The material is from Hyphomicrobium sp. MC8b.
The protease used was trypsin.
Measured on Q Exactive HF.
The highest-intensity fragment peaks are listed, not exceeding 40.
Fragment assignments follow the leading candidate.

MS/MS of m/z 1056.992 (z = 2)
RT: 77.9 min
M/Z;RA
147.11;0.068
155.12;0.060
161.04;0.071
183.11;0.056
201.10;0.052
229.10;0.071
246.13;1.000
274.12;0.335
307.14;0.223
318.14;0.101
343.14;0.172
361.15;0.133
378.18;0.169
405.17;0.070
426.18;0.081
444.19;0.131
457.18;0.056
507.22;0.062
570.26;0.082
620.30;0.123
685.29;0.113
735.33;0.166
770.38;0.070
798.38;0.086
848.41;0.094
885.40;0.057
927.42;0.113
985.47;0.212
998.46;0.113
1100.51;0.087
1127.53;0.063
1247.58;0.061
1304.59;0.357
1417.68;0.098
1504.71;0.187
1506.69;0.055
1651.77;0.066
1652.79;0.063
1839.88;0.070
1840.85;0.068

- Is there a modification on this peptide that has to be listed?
  Yes, the peptide is modified: carbamidomethylation on C1 and carbamidomethylation on C17.

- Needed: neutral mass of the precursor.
  2111.969 Da [(m/z − 1.00728) × 2].

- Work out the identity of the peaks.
  y1 +K at 147.11 | y2 +C(+57.02) at 307.14 | y3 +A at 378.18 | y4 +E at 507.22 | y5 +L at 620.30 | y6 +D at 735.33 | y7 +I at 848.41 | y8 +H at 985.47 | y9 +D at 1100.51 | y10 +F at 1247.58 | y11 +G at 1304.59 | y12 +I at 1417.68 | y13 +S at 1504.71 | y14 +F at 1651.77 | b2 +C(+57.02)I at 274.12 | b3 +S at 361.15 | b3-H2O at 343.14 | b4-H2O at 444.19 | a2 at 246.13 | internal-GFDH at 457.18

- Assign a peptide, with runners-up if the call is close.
  - C(+57.02)ISTFSIGFDHIDLEAC(+57.02)K | firm

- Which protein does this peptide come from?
  Lactate dehydrogenase (SAMN04488557_2639, A0A1I7NLZ1, Hyphomicrobium facile), residues 72 to 89.

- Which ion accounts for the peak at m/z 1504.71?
  The peak at m/z 1504.71 belongs to y13, i.e. the last 13 residues (SIGFDHIDLEACK), charge 1+.

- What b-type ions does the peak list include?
  b2 and b3.